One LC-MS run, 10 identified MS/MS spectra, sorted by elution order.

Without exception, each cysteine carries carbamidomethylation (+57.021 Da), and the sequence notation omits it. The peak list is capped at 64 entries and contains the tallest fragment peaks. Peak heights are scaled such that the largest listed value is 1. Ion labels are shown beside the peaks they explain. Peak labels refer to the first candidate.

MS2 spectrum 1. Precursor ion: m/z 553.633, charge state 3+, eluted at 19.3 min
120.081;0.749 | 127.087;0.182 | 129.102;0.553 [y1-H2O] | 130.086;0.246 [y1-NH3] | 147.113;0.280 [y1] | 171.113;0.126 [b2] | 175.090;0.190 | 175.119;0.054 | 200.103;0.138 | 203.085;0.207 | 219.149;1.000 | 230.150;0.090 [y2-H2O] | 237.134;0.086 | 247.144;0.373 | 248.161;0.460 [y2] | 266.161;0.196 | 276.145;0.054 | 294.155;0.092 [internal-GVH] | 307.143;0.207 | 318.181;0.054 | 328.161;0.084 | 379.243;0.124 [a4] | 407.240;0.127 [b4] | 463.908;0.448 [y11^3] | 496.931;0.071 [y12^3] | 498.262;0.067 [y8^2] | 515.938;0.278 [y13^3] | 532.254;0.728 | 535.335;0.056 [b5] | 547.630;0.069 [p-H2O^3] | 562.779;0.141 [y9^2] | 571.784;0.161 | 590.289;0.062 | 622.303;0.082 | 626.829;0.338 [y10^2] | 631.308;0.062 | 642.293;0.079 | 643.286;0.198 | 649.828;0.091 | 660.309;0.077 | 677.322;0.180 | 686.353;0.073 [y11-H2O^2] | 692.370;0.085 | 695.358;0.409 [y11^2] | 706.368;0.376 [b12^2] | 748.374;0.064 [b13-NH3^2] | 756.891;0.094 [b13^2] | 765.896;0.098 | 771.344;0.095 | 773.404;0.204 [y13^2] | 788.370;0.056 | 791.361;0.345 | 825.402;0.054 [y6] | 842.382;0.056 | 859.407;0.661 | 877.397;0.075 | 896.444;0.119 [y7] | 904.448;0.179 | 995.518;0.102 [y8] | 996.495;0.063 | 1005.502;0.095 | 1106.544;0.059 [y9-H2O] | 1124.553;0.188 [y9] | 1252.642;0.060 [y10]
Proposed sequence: LGVHKEVAERYETK, 99%

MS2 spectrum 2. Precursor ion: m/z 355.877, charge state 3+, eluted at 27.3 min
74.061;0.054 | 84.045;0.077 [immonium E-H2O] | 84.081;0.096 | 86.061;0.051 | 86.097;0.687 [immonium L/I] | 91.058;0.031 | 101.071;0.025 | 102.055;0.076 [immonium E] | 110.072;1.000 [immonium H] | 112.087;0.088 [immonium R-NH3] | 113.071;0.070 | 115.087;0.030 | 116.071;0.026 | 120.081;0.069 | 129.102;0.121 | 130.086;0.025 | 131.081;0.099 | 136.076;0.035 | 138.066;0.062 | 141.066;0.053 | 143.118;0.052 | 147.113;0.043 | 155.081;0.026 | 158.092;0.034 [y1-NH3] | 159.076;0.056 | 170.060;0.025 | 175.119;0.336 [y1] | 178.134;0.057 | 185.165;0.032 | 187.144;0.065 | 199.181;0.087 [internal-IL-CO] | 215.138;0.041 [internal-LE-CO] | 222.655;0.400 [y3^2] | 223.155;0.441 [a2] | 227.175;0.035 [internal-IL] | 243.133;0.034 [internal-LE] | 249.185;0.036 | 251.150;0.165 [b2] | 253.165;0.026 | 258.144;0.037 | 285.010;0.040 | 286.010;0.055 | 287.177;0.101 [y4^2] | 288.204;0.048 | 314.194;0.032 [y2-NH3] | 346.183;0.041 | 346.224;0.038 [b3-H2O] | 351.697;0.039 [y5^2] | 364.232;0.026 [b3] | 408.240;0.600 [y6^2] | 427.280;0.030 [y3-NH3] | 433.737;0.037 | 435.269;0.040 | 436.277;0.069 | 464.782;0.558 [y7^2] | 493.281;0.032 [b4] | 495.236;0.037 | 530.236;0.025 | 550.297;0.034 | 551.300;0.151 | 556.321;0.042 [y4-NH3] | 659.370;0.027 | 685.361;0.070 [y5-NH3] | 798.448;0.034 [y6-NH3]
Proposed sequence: HILEELRR, 99%

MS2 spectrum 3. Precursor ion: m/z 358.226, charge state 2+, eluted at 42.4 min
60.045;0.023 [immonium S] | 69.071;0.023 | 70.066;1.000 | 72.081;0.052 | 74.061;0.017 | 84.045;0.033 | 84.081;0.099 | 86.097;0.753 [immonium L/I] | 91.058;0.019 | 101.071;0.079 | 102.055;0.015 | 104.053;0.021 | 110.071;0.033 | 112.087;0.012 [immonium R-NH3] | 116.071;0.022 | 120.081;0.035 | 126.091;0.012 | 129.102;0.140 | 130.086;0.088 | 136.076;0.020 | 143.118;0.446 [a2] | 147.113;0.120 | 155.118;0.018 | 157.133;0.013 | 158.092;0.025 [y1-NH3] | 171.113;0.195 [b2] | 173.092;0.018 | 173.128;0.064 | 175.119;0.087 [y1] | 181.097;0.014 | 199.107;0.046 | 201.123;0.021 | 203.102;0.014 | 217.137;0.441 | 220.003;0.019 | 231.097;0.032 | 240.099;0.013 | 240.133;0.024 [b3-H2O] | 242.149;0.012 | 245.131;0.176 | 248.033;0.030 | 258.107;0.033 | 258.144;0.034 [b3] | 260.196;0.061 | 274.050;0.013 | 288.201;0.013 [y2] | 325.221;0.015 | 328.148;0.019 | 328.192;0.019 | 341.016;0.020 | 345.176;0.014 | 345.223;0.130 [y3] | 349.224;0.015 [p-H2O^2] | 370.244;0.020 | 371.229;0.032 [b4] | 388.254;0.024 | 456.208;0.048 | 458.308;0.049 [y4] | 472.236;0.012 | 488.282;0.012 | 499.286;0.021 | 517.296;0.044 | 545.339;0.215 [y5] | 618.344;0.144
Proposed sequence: GLSLGLR, 99%

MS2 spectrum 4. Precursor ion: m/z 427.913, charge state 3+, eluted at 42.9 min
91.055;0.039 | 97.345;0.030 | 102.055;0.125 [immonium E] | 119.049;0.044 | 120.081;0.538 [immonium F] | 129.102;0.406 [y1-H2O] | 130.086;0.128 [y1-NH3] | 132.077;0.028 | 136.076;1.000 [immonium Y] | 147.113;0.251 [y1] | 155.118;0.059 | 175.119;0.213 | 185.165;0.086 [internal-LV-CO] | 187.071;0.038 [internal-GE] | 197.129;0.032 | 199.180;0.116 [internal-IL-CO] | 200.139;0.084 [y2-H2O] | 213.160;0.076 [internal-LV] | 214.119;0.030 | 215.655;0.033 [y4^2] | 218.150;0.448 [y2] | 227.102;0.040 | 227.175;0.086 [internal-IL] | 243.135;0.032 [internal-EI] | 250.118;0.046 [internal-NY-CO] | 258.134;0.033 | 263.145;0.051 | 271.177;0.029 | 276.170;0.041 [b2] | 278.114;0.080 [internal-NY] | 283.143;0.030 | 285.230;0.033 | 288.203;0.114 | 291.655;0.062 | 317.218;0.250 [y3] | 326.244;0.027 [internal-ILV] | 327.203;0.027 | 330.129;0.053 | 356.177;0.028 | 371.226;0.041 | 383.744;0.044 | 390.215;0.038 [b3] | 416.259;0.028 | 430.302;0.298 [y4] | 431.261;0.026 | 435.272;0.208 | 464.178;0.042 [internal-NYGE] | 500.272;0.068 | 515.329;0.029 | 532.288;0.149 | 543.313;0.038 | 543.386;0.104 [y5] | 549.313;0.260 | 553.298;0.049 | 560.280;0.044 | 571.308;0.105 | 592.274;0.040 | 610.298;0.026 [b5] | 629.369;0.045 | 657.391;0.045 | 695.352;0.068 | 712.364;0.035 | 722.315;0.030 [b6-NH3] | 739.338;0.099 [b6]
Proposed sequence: FKNYGEILVAK, 99%
Further peaks fit a co-eluting peptide: KIEEAYNFIR (3+), giving 175.119 (y1), 288.203 (y2), 371.226 (b3), 435.272 (y3), 500.272 (b4), 549.313 (y4), 571.308 (b5)

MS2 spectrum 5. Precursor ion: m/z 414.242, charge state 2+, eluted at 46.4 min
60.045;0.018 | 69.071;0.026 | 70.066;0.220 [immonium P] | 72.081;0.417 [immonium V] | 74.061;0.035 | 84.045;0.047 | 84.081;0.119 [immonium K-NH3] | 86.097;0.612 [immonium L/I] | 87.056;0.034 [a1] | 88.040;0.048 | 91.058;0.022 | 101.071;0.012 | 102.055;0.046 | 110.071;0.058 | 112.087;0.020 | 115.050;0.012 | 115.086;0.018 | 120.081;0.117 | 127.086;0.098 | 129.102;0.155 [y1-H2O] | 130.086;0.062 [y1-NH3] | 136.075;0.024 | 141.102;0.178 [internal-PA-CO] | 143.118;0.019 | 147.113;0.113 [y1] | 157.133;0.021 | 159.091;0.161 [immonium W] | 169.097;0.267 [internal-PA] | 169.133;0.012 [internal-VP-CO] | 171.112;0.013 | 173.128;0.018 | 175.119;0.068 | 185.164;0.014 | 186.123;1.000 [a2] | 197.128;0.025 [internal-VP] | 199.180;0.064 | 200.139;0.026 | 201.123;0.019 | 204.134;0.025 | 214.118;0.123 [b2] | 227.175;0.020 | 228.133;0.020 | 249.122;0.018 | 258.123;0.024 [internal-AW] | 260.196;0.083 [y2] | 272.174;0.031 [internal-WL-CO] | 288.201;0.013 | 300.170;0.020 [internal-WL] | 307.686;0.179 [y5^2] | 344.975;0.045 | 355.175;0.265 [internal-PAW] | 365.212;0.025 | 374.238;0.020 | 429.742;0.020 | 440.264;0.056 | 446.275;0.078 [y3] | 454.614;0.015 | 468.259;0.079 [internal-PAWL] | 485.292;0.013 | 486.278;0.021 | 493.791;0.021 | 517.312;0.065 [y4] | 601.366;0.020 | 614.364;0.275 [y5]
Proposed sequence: NVPAWLK, 98%

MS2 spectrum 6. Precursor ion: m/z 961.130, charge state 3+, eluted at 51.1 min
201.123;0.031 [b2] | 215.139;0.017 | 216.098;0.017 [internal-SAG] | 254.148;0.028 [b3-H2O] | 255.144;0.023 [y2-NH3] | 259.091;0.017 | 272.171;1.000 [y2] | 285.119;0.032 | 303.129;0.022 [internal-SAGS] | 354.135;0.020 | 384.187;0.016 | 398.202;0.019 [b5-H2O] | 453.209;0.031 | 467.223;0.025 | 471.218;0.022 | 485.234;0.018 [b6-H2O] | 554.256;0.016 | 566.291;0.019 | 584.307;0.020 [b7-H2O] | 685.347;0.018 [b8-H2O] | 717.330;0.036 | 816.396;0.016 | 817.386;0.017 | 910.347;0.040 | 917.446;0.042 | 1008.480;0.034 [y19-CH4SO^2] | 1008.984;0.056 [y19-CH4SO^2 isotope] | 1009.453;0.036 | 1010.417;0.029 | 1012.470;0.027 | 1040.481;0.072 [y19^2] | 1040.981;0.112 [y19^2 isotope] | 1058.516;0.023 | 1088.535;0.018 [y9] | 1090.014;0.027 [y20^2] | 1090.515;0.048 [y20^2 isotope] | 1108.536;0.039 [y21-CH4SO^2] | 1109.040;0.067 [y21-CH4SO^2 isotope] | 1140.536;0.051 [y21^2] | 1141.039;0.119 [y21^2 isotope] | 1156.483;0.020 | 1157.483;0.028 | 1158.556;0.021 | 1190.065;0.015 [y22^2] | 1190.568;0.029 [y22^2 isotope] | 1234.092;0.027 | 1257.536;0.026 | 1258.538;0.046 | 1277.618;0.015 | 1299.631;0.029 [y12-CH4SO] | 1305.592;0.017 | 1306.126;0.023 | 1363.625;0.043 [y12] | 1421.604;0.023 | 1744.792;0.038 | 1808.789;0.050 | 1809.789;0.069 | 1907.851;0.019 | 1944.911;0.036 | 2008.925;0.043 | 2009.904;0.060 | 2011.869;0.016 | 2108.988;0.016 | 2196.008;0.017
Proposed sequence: ISAGSSVTVGGYARPDGM[+15.9949]APQFEISDPR, 90%

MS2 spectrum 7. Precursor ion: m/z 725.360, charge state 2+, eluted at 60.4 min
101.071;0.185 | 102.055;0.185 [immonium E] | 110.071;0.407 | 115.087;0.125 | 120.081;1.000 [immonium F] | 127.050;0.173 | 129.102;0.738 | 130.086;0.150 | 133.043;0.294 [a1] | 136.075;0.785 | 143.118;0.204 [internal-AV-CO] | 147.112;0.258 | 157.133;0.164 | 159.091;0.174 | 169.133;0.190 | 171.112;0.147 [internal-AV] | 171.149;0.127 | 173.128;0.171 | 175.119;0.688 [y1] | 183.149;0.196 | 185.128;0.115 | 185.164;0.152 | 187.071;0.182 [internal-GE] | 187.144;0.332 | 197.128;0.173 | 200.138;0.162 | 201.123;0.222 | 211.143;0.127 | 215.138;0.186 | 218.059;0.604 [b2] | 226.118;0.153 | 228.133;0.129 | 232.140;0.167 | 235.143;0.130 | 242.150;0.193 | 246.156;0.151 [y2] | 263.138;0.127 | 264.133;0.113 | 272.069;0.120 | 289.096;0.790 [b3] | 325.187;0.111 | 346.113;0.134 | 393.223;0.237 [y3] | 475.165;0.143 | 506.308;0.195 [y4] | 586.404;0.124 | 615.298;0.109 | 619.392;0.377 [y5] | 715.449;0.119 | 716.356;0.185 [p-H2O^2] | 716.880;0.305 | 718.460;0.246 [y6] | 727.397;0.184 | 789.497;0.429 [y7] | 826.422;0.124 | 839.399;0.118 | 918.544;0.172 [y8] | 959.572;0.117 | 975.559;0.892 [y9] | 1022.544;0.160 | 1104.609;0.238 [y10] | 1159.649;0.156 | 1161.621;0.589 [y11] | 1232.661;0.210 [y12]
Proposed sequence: CGAGEGEAVLLFAR, 99%

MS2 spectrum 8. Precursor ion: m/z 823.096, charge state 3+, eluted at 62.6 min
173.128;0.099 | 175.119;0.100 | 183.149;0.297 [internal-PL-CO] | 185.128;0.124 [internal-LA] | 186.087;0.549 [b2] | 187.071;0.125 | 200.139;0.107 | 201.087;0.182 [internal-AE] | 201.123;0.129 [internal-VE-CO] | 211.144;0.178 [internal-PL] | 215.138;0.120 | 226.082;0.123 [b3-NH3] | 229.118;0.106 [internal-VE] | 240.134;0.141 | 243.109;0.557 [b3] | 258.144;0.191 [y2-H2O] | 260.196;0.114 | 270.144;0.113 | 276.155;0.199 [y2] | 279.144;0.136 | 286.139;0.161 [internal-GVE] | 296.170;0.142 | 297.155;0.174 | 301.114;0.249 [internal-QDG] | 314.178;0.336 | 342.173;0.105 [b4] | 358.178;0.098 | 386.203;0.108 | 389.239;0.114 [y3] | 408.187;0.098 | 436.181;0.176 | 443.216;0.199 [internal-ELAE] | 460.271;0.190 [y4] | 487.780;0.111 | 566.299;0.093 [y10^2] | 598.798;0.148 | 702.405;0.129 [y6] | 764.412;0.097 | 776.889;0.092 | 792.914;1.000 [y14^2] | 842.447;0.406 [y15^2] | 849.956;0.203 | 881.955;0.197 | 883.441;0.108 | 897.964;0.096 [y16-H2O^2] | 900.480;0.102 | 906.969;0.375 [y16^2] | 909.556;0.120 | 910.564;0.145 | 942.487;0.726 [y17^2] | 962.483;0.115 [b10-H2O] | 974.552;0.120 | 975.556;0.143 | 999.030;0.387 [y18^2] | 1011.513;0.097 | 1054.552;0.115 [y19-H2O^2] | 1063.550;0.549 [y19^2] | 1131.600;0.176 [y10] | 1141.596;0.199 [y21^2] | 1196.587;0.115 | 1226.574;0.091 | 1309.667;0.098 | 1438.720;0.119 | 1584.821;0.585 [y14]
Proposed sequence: GQGVELAEVPLQDGRTDLEALEK, 99%

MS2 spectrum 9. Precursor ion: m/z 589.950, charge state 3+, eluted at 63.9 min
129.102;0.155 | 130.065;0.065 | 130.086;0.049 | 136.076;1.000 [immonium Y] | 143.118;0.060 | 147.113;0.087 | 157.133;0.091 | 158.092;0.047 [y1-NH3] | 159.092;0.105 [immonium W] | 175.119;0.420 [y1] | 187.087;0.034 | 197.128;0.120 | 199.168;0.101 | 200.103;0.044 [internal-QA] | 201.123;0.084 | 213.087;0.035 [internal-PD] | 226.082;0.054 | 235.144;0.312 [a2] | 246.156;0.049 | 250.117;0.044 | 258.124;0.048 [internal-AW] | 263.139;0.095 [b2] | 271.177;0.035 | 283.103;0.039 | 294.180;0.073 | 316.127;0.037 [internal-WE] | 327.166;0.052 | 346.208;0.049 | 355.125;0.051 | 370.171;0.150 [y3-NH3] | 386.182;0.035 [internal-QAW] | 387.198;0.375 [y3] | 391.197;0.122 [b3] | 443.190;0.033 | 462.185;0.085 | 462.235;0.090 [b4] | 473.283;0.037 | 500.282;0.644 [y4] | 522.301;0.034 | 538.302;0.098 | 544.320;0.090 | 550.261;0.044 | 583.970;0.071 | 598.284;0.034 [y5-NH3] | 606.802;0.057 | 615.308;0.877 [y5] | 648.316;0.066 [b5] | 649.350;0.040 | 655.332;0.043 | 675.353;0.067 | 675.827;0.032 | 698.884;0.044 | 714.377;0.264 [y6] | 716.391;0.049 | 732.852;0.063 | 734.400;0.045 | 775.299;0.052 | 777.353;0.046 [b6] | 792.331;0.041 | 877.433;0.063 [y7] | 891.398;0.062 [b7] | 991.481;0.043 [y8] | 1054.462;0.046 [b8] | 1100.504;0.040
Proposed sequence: YVQAWENYVDLPDR, 99%

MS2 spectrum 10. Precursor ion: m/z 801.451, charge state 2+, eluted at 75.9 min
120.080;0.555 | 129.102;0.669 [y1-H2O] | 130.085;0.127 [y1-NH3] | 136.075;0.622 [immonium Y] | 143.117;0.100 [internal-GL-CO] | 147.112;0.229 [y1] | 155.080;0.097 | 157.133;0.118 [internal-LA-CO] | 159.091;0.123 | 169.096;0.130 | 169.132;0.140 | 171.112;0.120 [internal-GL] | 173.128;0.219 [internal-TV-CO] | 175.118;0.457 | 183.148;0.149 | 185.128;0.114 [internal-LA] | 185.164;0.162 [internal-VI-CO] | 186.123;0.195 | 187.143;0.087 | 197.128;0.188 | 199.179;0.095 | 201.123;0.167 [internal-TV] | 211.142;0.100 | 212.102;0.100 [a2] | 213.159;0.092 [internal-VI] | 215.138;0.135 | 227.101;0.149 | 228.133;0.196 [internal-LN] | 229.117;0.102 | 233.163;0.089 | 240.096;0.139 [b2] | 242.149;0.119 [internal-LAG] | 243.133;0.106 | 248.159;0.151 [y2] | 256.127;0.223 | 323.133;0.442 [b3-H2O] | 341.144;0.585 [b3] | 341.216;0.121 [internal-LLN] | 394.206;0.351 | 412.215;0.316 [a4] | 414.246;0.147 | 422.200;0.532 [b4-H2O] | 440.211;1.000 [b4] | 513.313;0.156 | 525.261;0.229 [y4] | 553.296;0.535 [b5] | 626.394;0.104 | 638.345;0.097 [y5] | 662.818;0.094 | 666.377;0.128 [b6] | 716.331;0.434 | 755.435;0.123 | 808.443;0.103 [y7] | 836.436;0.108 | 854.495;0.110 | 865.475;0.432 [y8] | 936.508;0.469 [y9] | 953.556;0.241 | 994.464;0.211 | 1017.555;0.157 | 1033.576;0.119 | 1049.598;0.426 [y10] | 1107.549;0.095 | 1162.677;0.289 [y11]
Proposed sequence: [-17.0265]-QQTVILAGGLLNYTK, 99%

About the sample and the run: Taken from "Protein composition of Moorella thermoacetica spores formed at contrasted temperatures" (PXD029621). The sample was sourced from Moorella thermoacetica ATCC 39073. Digestion was done with trypsin. Instrument: Exactive Plus, HCD.